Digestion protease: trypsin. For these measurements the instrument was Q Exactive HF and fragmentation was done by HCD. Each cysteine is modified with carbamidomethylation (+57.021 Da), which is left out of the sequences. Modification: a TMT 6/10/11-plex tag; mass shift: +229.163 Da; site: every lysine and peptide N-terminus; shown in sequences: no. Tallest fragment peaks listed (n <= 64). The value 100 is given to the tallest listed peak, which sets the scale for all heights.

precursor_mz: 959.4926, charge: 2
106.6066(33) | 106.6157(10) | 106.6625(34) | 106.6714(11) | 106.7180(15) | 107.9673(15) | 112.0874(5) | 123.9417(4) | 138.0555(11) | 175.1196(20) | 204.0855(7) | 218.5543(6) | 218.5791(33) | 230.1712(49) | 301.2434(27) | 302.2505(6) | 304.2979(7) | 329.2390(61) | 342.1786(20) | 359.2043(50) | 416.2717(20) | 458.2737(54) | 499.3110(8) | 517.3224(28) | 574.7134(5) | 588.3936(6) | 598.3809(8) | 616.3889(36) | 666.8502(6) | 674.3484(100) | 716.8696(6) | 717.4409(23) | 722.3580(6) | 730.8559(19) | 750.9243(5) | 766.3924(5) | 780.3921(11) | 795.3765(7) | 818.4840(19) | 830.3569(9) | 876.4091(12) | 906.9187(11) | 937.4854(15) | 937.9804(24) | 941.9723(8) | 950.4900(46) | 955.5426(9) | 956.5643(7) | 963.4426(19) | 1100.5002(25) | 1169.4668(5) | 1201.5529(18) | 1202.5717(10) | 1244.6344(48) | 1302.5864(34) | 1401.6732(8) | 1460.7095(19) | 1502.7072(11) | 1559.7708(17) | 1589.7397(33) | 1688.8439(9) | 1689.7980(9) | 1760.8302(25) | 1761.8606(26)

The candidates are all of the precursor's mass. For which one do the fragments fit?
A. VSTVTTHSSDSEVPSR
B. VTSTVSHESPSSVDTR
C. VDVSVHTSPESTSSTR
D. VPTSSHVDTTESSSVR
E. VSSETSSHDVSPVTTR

Which one? A, VSTVTTHSSDSEVPSR. Matches (b and y ions) = 25 for A, 8 for B, 4 for C, 4 for D and 6 for E.

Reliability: 99%
Peak annotations:
112.0874 Imm-R-NH3
175.1196 y1
230.1712 cleaved tag
301.2434 a1
329.2390 b1
342.1786 y3-NH3
359.2043 y3
416.2717 b2
458.2737 y4
499.3110 b3-H2O
517.3224 b3
588.3936 a4
598.3809 b4-H2O
616.3889 b4
674.3484 y6
717.4409 b5
730.8559 b12²⁺
780.3921 b13²⁺
795.3765 y15²⁺
818.4840 b6
876.4091 y8
950.4900 p-H2O²⁺
955.5426 b7
963.4426 y9
1100.5002 y10
1201.5529 y11
1244.6344 b10
1302.5864 y12
1401.6732 y13
1460.7095 b12
1502.7072 y14
1559.7708 b13
1589.7397 y15